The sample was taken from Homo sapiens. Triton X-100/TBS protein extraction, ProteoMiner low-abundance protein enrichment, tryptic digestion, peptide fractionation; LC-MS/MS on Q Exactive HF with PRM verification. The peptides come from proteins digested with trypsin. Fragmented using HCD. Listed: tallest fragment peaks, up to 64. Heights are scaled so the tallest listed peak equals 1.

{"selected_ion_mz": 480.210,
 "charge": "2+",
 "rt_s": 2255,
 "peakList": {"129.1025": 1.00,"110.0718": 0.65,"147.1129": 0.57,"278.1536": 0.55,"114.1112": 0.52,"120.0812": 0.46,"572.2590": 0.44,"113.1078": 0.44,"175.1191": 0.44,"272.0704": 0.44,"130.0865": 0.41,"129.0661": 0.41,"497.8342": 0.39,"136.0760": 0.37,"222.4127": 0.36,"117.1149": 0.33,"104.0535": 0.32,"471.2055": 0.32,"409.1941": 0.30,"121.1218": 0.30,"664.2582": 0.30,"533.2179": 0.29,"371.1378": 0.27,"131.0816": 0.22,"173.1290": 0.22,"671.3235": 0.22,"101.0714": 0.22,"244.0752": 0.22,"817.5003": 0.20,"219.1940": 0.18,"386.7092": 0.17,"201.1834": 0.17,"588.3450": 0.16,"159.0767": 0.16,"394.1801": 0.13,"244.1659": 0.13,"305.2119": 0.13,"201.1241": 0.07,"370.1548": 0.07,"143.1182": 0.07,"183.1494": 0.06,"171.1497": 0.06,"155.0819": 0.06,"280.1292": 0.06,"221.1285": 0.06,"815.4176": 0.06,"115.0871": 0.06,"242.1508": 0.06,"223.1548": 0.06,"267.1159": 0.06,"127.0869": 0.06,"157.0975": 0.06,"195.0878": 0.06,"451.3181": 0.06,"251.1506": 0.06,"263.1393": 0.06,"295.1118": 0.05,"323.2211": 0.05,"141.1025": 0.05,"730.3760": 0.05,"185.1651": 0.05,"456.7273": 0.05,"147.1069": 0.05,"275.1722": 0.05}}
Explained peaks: 147.1129 = y1 +K, 278.1536 = y2 +M, 409.1941 = y3 +M, 572.2590 = y4 +Y, 671.3235 = y5 +V, 129.1025 = y1-H2O, 130.0865 = y1-NH3, 272.0704 = b2-NH3, 370.1548 = b3-H2O, 371.1378 = b3-NH3, 533.2179 = b4-H2O, 664.2582 = b5-H2O, 101.0714 = a1, 471.2055 = parent-H2O++, 394.1801 = int(VYM), 104.0535 = imm. M, 136.0760 = imm. Y
Putative peptide: QC(+57.02)VYMMK (almost certain, 99%)
Elemental formula: C40H66N10O11S3
Share of listed intensity explained: 45%
Backbone bonds with an ion: 5 of 6
Protein: Cubilin (CUBN, O60494)
Stretches of unproven order: Q1-C2